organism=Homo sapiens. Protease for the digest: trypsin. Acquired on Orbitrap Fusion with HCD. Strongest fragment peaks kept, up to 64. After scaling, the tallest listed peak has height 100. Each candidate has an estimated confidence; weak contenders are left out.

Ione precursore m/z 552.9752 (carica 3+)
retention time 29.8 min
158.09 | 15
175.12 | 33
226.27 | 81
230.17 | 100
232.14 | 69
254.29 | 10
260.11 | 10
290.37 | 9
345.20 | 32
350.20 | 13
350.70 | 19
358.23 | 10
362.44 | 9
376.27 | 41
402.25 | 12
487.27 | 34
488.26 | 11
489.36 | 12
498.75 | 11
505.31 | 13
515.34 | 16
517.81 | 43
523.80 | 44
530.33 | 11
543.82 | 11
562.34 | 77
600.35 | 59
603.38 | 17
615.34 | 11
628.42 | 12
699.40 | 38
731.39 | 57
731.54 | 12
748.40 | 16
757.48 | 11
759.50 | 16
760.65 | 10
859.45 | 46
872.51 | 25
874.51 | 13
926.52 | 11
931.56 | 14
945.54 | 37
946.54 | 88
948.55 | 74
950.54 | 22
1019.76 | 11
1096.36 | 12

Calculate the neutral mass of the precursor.
Neutral mass = 3 × (m/z − 1.00728) = 1655.904 Da.

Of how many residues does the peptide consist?
10 residues long.

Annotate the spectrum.
376.27 y1 +K(+229.16)
505.31 y2 +E
562.34 y3 +G
699.40 y4 +H
350.20 y4^2
926.52 y6 +QV
358.23 b1 +(+229.16)-Q
487.27 b2 +E
600.35 b3 +L
731.39 b4 +M
859.45 b5 +Q
230.17 cleaved tag

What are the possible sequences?
(+229.16)-QELMQVHGEK(+229.16), confident

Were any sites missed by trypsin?
None were missed.

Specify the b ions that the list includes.
b1, b2, b3, b4 and b5.

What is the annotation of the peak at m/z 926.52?
You are looking at y6 at m/z 926.52, which corresponds to the last 6 residues (QVHGEK), charge 1+.

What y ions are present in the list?
y1, y2, y3, y4 and y6.